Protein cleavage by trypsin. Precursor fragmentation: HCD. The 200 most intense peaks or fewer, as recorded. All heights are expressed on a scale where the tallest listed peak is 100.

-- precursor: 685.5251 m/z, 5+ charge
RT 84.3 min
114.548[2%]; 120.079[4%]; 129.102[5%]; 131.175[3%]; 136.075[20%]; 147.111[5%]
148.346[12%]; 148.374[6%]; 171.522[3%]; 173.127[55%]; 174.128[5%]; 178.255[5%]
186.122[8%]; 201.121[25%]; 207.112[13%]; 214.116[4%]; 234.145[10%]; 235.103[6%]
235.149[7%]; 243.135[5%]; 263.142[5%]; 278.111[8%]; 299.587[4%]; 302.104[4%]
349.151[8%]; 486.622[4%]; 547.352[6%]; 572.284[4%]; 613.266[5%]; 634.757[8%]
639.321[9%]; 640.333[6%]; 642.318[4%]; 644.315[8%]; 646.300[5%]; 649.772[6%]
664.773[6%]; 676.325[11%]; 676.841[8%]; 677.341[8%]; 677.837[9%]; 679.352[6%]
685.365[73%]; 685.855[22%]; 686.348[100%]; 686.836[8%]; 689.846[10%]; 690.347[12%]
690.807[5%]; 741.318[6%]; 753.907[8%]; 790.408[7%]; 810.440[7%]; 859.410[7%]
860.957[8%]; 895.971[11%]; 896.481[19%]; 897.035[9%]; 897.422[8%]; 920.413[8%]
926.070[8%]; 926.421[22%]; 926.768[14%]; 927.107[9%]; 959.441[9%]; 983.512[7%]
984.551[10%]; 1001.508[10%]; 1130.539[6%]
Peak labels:
m/z 147.111: y1 +K
m/z 234.145: y2 +S
m/z 547.352: y5 +TIV
m/z 1001.508: y9
m/z 639.321: y11²⁺ +FE
m/z 689.846: y12²⁺ +T
m/z 201.121: b2 +SL
m/z 129.102: y1-H2O
m/z 983.512: y9-H2O
m/z 173.127: a2
m/z 349.151: AYN internal
m/z 120.079: F immonium
m/z 136.075: Y immonium
m/z 690.347: y12²⁺ 13C
Peptide call: SLAYNVSNDYSHHDIESITFEETSHTIVSK, 60%; else another sequence or form, 40%
Observed mass: 3422.589 Da